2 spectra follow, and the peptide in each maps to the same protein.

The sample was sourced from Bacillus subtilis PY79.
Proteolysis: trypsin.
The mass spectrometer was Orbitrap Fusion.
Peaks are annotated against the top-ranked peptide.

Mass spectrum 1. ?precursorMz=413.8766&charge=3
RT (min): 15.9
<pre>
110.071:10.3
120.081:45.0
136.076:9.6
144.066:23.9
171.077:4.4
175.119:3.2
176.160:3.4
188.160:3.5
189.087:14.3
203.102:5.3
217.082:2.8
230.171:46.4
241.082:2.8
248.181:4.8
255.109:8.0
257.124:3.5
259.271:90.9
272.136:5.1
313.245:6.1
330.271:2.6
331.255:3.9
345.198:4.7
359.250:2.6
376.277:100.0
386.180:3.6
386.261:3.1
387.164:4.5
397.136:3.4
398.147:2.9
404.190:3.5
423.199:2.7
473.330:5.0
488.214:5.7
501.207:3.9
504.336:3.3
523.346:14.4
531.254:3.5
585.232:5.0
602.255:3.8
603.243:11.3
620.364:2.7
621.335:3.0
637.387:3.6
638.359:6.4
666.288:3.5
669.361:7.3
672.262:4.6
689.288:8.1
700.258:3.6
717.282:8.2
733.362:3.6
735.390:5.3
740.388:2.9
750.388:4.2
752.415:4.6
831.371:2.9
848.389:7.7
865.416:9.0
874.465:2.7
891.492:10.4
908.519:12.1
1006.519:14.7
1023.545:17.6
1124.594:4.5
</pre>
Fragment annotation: 376.277 = y1 | 523.346 = y2 | 637.387 = y3 | 752.415 = y4 | 908.519 = y5 | 1023.545 = y6 | 1124.594 = y7 | 217.082 = b2 | 488.214 = b4 | 603.243 = b5 | 717.282 = b6 | 359.250 = y1-NH3 | 620.364 = y3-NH3 | 735.390 = y4-NH3 | 891.492 = y5-NH3 | 1006.519 = y6-NH3 | 585.232 = b5-H2O | 700.258 = b6-NH3 | 189.087 = a2 | 689.288 = a6 | 272.136 = internal DR | 386.180 = internal RDN | 387.164 = internal DRD | 501.207 = internal DRDN | 120.081 = F immonium | 230.171 = cleaved tag
Peptide matches:
1. DTDRDNFK(+229.16) (prob. 99%)

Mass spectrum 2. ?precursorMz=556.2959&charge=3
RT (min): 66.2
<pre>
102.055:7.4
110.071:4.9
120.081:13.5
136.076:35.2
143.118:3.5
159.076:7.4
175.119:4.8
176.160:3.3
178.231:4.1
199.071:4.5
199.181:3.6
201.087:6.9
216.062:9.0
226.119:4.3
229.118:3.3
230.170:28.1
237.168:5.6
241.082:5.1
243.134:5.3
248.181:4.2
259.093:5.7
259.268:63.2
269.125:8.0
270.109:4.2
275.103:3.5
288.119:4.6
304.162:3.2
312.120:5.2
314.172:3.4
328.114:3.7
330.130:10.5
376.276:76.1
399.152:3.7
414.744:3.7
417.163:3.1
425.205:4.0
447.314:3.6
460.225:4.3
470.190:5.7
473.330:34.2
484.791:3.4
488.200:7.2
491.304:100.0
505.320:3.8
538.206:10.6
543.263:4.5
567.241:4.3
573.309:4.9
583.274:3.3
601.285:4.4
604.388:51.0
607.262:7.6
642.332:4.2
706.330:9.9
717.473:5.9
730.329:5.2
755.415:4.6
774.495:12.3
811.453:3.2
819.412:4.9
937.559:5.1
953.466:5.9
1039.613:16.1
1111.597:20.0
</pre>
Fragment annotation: 376.276 = y1 | 491.304 = y2 | 604.388 = y3 | 717.473 = y4 | 774.495 = y5 | 937.559 = y6 | 159.076 = b2 | 288.119 = b3 | 417.163 = b4 | 488.200 = b5 | 601.285 = b6 | 730.329 = b7 | 270.109 = b3-H2O | 399.152 = b4-H2O | 470.190 = b5-H2O | 583.274 = b6-H2O | 201.087 = internal AE | 229.118 = internal ID | 241.082 = internal EE-H2O | 243.134 = internal LE | 259.093 = internal EE | 312.120 = internal AEE-H2O | 314.172 = internal EAL | 330.130 = internal AEE | 102.055 = E immonium | 136.076 = Y immonium | 230.170 = cleaved tag
Peptide matches:
1. SAEEALEYGLIDK(+229.16) (prob. 99%)

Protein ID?
ATP-dependent Clp protease proteolytic subunit (clpP, P80244).

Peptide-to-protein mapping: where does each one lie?
DTDRDNFK (168-175), SAEEALEYGLIDK (176-188).

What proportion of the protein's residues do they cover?
21/197 residues (11%).